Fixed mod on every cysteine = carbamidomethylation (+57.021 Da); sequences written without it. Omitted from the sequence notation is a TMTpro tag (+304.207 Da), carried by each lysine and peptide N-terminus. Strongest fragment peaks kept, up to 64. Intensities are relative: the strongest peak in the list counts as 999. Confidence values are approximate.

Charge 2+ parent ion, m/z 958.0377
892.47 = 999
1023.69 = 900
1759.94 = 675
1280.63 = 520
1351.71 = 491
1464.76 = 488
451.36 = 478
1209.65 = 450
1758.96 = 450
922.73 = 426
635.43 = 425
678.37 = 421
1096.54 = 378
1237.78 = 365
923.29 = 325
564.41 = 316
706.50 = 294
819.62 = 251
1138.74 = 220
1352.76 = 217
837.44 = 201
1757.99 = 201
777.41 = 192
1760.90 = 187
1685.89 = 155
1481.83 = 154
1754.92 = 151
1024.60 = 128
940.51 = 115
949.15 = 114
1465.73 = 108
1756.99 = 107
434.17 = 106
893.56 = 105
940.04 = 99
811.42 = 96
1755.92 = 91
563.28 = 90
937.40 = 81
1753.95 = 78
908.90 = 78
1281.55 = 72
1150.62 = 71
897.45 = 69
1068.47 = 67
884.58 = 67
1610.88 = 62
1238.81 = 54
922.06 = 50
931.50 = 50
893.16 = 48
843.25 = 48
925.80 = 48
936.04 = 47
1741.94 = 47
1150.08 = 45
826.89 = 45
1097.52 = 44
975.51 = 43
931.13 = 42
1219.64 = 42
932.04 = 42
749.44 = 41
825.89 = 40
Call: EEDVDGFLAALK
Confidence in the match: 99%
Calculated mass: 1914.0595 Da
Backbone bonds with an ion: 10 of 11
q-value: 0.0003
Precursor neutral mass: 1914.061 Da
Residues the ladder does not order: G6-F7
Fragment ions: 434.17 = b1, 451.36 = y1, 563.28 = b2, 564.41 = y2, 635.43 = y3, 678.37 = b3, 706.50 = y4, 749.44 = a4, 777.41 = b4, 819.62 = y5, 892.47 = b5, 931.50 = b6-H2O, 949.15 = precursor-H2O^2+, 1023.69 = y7, 1024.60 = y7 13C, 1068.47 = a7, 1096.54 = b7, 1097.52 = b7 13C, 1138.74 = y8, 1209.65 = b8, 1219.64 = y9-H2O, 1237.78 = y9, 1238.81 = y9 13C, 1280.63 = b9, 1281.55 = b9 13C, 1351.71 = b10, 1352.76 = y10, 1464.76 = b11, 1465.73 = b11 13C, 1481.83 = y11

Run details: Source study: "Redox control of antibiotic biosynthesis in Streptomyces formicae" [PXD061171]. The sample analysed here came from Streptomyces formicae. Sample details: material: whole-cell biomass; medium: SFM agar; time: 5 days growth. Protease for the digest: trypsin. The fragmentation method was CID, and the measurements were made on Orbitrap Eclipse. MS2 resolution: low (0.5 m/z tolerance).